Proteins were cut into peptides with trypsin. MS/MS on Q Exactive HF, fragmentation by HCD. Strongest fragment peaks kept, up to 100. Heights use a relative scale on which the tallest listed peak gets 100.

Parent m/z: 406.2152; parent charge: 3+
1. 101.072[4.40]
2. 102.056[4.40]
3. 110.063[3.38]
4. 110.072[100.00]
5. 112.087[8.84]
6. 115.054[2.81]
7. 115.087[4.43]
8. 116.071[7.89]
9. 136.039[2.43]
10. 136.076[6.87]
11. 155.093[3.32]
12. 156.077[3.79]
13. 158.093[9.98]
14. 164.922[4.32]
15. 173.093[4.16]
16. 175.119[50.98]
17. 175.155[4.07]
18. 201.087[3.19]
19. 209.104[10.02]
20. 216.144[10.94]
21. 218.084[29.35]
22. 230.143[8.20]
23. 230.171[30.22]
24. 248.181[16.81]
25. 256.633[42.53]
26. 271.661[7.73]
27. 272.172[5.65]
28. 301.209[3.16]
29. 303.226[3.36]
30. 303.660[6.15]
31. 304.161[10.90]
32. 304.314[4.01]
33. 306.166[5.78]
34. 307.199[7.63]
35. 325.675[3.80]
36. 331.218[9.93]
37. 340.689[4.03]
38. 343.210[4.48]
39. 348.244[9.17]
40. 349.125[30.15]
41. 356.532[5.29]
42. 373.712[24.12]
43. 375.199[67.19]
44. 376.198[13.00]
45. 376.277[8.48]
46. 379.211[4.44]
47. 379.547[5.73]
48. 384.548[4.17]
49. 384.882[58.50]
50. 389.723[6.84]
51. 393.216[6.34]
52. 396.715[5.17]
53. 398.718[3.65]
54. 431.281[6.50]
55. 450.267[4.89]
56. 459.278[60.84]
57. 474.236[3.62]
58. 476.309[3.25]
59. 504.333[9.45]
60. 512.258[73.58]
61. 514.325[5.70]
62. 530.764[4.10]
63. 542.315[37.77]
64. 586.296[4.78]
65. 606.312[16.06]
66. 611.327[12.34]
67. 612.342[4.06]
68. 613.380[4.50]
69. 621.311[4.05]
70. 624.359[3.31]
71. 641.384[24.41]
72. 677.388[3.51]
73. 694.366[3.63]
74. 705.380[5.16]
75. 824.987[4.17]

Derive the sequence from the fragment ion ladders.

Precursor neutral mass is 1215.624 Da (m/z 406.2152, charge state 3+).

Here is the y series, read from the C-terminus and starting from water plus a proton (19.018):
y1 175.119: +156.101 = R
y2 304.161: +129.042 = E
y3 375.199: +71.038 = A
y4 512.258: +137.059 = H
y5 611.327: +99.069 = V
Last y ion to whole peptide (MH+): 605.30 = a gap, not read here

Starting from a proton (1.007), the b series reads from the N-terminus:
b1 331.218: +330.211 = T with the terminal +229.16
b2 459.278: +128.060 = Q
b3 606.312: +147.034 = M(+15.99)
b4 705.380: +99.068 = V

The matched peptide is (+229.16)-TQM(+15.99)VHAER, calculated mass 1215.623 Da.

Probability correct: 0.99
Peak annotations:
175.119,y1
304.161,y2
375.199,y3
512.258,y4
256.633,y4++
611.327,y5
306.166,y5++
331.218,b1
459.278,b2
606.312,b3
705.380,b4
158.093,y1-NH3
694.366,y6-CH4SO
542.315,b3-CH4SO
641.384,b4-CH4SO
303.226,a1
431.281,a2
677.388,a4
384.882,precursor-CH4SO+++
173.093,int AE-CO
201.087,int AE
209.104,int HA
101.072,immonium Q
102.056,immonium E
110.072,immonium H
112.087,immonium R-NH3
230.171,whole tag